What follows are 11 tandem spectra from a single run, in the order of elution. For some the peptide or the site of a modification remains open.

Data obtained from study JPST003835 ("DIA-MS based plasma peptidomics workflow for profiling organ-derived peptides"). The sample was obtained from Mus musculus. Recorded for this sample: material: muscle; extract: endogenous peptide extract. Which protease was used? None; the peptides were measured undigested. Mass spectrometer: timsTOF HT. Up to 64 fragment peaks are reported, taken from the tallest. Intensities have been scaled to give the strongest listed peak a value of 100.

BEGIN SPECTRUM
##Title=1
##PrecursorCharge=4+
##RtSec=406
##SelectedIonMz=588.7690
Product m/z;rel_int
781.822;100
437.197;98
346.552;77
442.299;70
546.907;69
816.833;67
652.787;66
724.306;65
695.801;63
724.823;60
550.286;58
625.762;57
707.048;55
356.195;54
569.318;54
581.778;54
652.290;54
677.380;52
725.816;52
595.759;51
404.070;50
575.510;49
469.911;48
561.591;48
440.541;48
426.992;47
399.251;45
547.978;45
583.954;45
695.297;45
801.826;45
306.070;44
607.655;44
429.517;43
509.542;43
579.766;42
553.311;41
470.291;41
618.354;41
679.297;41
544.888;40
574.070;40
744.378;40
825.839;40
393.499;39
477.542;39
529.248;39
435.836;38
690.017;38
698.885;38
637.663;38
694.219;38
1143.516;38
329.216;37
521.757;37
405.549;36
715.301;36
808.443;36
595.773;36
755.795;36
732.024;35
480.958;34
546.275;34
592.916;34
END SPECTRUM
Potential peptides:
* SKIISSSSDGSNM[Oxidation]EGESSYSKR [90%]
Chemical formula: C93H154N28O41S; Calculated mass: 2351.0547 Da; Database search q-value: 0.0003
Peaks accounted for: 781.82 y14++ | 442.30 b4+ | 816.83 y15-NH3++ | 652.79 y11++ isotope | 724.31 y13++ | 695.80 y12++ | 652.29 y11++ | 553.31 y4+ | 329.22 b3+ | 715.30 y13-H2O++

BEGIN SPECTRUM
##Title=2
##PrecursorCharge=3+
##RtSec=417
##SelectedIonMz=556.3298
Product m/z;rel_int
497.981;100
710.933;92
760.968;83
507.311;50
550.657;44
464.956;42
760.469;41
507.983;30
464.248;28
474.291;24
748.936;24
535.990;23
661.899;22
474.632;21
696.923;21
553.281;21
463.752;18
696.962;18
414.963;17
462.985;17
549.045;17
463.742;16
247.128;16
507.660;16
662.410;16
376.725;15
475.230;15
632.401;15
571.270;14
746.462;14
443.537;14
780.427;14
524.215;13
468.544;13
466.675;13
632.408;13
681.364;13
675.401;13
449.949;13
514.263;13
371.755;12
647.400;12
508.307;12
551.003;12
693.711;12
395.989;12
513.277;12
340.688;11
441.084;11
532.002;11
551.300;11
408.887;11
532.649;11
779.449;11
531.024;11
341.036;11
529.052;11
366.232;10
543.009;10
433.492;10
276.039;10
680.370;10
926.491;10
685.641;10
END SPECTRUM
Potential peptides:
* AVSKKKVPEKPEVVE [90%]
Chemical formula: C75H131N19O23; Calculated mass: 1665.9665 Da; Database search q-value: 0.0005
Peaks accounted for: 710.93 b13++ | 550.66 precursor-NH3+++ | 760.47 b14++ | 748.94 y13++ | 463.74 y8++ | 247.13 y2+ | 513.28 y9++ | 532.65 y14+++ | 926.49 y8+

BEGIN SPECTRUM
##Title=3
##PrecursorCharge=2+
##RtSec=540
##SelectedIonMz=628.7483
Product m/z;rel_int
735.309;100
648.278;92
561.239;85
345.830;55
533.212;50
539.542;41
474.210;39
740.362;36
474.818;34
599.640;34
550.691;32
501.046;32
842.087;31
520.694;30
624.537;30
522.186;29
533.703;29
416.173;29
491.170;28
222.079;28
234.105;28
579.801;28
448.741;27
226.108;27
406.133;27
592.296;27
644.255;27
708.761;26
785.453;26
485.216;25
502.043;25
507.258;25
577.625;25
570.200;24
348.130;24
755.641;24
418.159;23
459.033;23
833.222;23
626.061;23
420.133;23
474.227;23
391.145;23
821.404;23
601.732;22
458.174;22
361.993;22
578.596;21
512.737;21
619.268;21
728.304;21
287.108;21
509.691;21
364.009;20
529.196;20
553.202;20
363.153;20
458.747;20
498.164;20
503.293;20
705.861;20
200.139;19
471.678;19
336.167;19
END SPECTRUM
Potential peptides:
* SSSEMSSSGGHFG [90%]
Chemical formula: C49H73N15O22S; Calculated mass: 1255.4775 Da; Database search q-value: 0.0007
Peaks accounted for: 735.31 y8+ | 648.28 y7+ | 561.24 y6+ | 474.21 y5+ | 522.19 b5+ | 234.11 a3+ | 391.15 b4+ | 363.15 a4+

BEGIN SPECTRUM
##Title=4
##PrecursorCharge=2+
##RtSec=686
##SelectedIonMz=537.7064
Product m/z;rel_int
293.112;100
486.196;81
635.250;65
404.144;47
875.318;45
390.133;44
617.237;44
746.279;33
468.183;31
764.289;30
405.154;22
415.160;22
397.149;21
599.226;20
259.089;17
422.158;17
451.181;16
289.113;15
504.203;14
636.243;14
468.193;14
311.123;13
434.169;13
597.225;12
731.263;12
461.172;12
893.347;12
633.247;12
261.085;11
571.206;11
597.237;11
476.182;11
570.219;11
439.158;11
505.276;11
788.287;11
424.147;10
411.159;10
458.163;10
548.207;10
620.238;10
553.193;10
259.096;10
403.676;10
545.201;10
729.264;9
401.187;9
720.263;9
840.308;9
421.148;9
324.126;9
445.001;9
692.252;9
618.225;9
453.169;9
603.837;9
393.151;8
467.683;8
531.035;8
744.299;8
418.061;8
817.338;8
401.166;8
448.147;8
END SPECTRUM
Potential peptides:
* GSGSGSAMEEY [99%]
Chemical formula: C42H63N11O20S; Calculated mass: 1073.3972 Da; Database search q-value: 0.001
Peaks accounted for: 293.11 y2-H2O+ | 486.20 b7-H2O+ | 635.25 b8+ | 875.32 b10-H2O+ | 390.13 internal MEE | 617.24 b8-H2O+ | 746.28 b9-H2O+ | 764.29 b9+ | 415.16 b6-H2O+ | 422.16 y3-H2O+ | 289.11 b4+ | 504.20 b7+ | 311.12 y2+ | 461.17 internal AMEE | 893.35 b10+ | 571.21 y4+ | 553.19 y4-H2O+ | 729.26 y6+

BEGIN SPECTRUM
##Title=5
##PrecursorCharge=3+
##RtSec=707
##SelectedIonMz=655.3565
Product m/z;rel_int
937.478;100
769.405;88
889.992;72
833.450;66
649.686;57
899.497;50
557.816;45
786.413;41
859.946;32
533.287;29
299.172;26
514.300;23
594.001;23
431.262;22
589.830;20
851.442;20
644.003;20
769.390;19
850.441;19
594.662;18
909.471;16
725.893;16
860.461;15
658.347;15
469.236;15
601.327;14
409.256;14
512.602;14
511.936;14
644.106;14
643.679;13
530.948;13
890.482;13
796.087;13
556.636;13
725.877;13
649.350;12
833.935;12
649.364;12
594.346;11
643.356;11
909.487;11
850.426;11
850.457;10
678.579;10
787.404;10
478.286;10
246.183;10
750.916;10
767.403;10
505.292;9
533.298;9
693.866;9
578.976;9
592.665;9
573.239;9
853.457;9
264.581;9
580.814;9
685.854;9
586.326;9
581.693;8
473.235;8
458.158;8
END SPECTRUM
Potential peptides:
* GQLKSSGQLKSGGSAFGQVK [99%]
Chemical formula: C84H142N26O28; Calculated mass: 1963.0487 Da; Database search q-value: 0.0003
Peaks accounted for: 937.48 y10+ | 769.41 y16++ | 889.99 y18++ | 833.45 y17++ | 649.69 precursor-NH3+++ | 899.50 b9+ | 557.82 b11++ | 786.41 b8+ | 859.95 b18++ | 533.29 y11++ | 299.17 b3+ | 514.30 b5+ | 431.26 y4+ | 589.83 y12++ | 851.44 b18-NH3++ | 769.39 b8-NH3+ | 850.44 y9+ | 909.47 b19++ | 725.89 y15++ | 658.35 b7+ | 469.24 y10++ | 601.33 b6+ | 409.26 b4-H2O+ | 649.35 precursor-H2O+++ | 649.36 y6+ | 787.40 b17-NH3++ | 246.18 y2+ | 767.40 b16++ | 505.29 b10-H2O++ | 693.87 b15++ | 586.33 b12++

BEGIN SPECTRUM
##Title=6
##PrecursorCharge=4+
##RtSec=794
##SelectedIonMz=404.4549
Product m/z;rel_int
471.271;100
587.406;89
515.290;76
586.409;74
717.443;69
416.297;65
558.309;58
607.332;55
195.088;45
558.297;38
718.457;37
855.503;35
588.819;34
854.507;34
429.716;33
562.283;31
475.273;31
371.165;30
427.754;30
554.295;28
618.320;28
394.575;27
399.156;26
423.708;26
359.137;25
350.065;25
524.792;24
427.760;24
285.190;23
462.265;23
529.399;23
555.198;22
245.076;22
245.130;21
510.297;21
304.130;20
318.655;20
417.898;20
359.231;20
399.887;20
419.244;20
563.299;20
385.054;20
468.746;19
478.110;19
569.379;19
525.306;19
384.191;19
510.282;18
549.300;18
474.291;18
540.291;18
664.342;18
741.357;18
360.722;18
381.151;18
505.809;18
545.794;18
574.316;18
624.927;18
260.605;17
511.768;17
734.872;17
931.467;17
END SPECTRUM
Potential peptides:
* SAEDPSSSHMGIKIR [99%]
Chemical formula: C66H111N21O24S; Calculated mass: 1613.7832 Da; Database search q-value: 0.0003
Peaks accounted for: 471.27 y8++ | 586.41 y5+ | 717.44 y6+ | 416.30 y3+ | 558.31 y10++ | 854.51 y7+ | 427.75 y7++ | 285.19 y5-NH3++ | 462.27 y8-H2O++ | 359.23 y6++ | 419.24 y7-NH3++ | 569.38 y5-NH3+ | 549.30 y10-H2O++ | 664.34 y12++

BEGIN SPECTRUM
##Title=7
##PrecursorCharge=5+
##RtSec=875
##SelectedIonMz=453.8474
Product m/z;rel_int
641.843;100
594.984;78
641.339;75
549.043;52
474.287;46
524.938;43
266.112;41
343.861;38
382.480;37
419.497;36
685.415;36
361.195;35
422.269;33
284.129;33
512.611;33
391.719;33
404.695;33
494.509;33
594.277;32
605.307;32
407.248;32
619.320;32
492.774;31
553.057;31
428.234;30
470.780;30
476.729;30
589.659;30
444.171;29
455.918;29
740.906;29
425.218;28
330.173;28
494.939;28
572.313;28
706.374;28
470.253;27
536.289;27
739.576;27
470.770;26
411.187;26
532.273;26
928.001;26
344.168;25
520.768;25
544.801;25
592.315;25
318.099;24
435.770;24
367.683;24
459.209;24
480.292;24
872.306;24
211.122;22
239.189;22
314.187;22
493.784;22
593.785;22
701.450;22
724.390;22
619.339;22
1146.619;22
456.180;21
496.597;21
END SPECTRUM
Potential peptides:
* GLNKAETAAKHGEEQVKIWR [90%]
Chemical formula: C99H161N31O30; Calculated mass: 2264.2026 Da; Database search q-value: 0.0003
Peaks accounted for: 641.84 y10++ isotope | 641.34 y10++ | 474.29 y3+ | 361.20 y2+ | 492.77 b10++ | 740.91 y12++ | 470.77 y7-H2O++ | 344.17 y2-NH3+ | 701.45 y5+

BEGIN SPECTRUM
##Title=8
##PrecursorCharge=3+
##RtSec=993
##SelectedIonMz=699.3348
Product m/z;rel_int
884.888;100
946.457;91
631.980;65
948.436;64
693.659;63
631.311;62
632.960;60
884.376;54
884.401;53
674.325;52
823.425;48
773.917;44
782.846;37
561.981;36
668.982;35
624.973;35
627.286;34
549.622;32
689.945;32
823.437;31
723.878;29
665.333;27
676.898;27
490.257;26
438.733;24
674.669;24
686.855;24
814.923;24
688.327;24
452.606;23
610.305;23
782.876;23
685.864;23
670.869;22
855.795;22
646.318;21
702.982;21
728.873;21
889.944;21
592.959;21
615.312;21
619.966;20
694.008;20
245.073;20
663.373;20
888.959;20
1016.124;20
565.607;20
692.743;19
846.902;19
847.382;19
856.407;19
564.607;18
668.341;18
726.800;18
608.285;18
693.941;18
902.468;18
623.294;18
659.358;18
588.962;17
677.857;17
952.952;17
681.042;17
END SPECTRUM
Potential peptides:
* SLKGFSQQTQHKGFAMDEG [90%]
Chemical formula: C90H138N26O30S; Calculated mass: 2094.9793 Da; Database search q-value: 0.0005
Peaks accounted for: 946.46 b17++ | 948.44 y17++ | 693.66 precursor-NH3+++ | 884.40 y16++ | 823.43 b15++ | 438.73 b8++ | 814.92 b15-NH3++ | 685.86 b12++ | 888.96 b16++ | 847.38 y15-NH3++

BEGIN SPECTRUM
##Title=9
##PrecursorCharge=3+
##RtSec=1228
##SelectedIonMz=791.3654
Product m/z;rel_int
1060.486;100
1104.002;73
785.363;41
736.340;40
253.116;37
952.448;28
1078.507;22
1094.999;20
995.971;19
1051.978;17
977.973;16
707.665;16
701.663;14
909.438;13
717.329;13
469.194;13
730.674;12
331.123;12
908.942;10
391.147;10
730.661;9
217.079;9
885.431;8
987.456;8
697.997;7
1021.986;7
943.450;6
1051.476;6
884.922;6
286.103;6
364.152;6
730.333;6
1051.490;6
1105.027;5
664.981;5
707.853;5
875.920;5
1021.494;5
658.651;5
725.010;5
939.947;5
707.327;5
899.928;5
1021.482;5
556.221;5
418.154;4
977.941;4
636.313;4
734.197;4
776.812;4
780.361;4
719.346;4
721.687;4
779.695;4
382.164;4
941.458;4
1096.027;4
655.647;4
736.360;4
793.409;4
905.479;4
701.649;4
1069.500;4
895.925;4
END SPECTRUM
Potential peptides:
* SENSWSNFKSKHPSSISSESF [90%]
Chemical formula: C103H150N28O37; Calculated mass: 2371.0717 Da; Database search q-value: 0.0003
Peaks accounted for: 1060.49 b19++ | 1104.00 b20++ | 785.36 precursor-H2O+++ | 253.12 y2+ | 952.45 b17++ | 1078.51 y19++ | 1095.00 b20-H2O++ | 995.97 b18++ | 1051.98 b19-NH3++ | 977.97 y17++ | 909.44 b16++ isotope | 469.19 y4+ | 331.12 b3+ | 908.94 b16++ | 391.15 internal SSES | 217.08 b2+ | 885.43 y16++ isotope | 987.46 b18-NH3++ | 1021.99 y18++ isotope | 943.45 b17-H2O++ | 1051.48 b19-H2O++ | 884.92 y16++ | 364.15 y3-H2O+ | 875.92 y16-H2O++ | 899.93 b16-H2O++ | 1021.48 y18++ | 556.22 y5+ | 418.15 b4+ | 382.16 y3+ | 1069.50 y19-H2O++

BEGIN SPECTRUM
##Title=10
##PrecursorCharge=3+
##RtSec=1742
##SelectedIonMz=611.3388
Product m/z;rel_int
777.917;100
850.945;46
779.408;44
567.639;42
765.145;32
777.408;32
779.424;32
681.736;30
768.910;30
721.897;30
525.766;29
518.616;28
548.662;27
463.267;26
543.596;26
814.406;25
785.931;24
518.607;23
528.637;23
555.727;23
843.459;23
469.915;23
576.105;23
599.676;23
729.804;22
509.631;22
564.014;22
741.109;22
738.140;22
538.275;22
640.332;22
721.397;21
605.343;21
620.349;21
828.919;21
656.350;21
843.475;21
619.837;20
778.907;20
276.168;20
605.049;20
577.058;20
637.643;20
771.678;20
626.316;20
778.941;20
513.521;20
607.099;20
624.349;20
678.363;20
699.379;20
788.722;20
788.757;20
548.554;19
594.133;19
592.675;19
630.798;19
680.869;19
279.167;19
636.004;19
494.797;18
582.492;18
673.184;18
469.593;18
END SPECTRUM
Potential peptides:
* LYLEFLQKFEKNFI [55%]
* FKDPNAPKRPPSAFFL [15%]
Peaks accounted for under the best match: 850.95 b13++ | 779.41 y6-H2O+ | 777.41 b12++ | 779.42 b6+ | 768.91 b12-NH3++ | 721.90 y11++ | 463.27 y7++ | 605.34 precursor-H2O+++ | 656.35 b10++ | 279.17 y2+

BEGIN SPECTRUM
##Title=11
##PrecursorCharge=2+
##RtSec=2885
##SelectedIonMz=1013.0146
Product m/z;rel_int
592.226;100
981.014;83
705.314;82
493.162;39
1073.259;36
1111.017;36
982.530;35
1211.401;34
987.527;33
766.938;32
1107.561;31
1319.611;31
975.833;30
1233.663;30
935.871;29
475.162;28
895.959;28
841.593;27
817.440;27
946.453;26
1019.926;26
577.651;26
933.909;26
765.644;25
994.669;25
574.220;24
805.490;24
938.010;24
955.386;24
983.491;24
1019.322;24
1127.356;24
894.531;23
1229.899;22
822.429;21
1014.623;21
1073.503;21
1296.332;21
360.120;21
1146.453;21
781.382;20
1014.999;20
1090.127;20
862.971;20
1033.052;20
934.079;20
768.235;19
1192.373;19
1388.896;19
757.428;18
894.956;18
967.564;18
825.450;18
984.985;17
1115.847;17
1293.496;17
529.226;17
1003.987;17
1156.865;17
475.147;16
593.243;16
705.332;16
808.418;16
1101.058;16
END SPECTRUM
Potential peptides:
* [Acetyl]-SM[Oxidation]TDVLSAEDIKKAIGAFA [90%]
Chemical formula: C88H145N21O31S; Calculated mass: 2024.0136 Da; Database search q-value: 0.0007
Peaks accounted for: 592.23 b5+ | 981.01 precursor-CH4SO++ | 705.31 b6+ | 493.16 b4+ | 766.94 y15++ | 1233.66 y12+ | 574.22 b5-H2O+ | 805.49 y8+ | 822.43 b15-NH3++ | 360.12 b3-H2O+ | 894.96 b17++ | 475.15 b4-H2O+